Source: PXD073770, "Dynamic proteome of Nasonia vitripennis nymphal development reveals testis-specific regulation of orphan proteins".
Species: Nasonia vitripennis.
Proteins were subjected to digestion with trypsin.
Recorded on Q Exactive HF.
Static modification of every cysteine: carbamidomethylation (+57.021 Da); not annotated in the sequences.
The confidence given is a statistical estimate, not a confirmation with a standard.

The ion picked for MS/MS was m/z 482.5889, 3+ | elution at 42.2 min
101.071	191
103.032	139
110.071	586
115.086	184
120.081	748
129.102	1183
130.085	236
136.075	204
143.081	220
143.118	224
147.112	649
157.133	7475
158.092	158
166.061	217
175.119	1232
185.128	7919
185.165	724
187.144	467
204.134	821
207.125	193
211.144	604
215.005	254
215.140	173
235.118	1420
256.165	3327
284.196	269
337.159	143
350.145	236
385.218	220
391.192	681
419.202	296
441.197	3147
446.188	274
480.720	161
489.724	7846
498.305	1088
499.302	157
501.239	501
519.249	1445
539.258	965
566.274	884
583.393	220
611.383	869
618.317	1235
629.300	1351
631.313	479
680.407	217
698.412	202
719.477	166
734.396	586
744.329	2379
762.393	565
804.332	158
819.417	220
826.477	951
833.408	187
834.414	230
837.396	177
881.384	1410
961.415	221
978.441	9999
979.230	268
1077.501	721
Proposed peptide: LAAIVPHDQYYR - high
Modified residues: none; Error: -1.0 ppm; Explained intensity: 75%; Bonds covered: 9 of 11; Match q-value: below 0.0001; Protein match: Translin (A0A7M7Q1V5); Position in protein: 79-90; Organism: Nasonia vitripennis
Labelled peaks: 978.441 (y7), 185.128 (b2), 489.724 (y7^2), 157.133 (a2), 256.165 (b3), 441.197 (y6^2), 744.329 (y5), 235.118 (PH internal), 881.384 (y6), 629.300 (y4), 175.119 (y1), 539.258 (y8^2), 1077.501 (y8), 110.071 (imm(H)), 501.239 (y3), 631.313 (y10^2), 284.196 (AIV internal), 350.145 (PHD internal), 961.415 (y7-NH3), 143.081 (AA internal), 136.075 (imm(Y)), 207.125 (PH-CO internal), 101.071 (imm(Q)), 115.086 (AA-CO internal), 480.720 (y7-H2O^2), 158.092 (y1-NH3), 804.332 (PHDQYY internal)